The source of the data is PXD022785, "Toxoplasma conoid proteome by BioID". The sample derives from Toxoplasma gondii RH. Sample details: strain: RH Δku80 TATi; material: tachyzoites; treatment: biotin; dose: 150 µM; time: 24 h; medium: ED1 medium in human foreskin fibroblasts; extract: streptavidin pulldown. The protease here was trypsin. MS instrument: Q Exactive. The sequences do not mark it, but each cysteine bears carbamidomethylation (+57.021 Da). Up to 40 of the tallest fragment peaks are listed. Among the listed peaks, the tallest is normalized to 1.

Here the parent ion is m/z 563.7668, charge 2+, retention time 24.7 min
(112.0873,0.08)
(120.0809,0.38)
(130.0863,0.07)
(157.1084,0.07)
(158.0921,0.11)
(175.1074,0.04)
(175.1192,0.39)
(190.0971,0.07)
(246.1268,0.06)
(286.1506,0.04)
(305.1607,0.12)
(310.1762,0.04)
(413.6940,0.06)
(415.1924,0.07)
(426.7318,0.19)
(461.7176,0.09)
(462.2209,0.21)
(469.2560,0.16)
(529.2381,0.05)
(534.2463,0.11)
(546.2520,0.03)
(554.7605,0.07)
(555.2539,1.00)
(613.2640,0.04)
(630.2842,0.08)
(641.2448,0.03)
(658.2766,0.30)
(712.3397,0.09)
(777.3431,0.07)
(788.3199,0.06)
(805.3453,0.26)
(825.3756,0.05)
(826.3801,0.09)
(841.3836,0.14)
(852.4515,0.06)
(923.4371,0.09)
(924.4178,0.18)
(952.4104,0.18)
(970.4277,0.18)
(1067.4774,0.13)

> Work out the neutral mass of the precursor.
1125.519 Da, calculated as (m/z − 1.00728) × 2.

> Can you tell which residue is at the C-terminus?
Residue: arginine (R).

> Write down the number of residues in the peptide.
Peptide length = 8 residues.

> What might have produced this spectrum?
#1 REENEFFR	high, 99%

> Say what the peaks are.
[(112.0873, "R-NH3 immonium"), (120.0809, "F immonium"), (157.1084, "y1-H2O"), (158.0921, "y1-NH3"), (175.1192, "y1"), (286.1506, "b2"), (305.1607, "y2-NH3"), (415.1924, "b3"), (469.2560, "y3"), (529.2381, "b4"), (554.7605, "prec-H2O 2+"), (555.2539, "prec-NH3 2+"), (630.2842, "a5"), (641.2448, "b5-NH3"), (658.2766, "b5"), (712.3397, "y5"), (788.3199, "b6-NH3"), (805.3453, "b6"), (841.3836, "y6"), (924.4178, "a7"), (952.4104, "b7"), (970.4277, "y7")]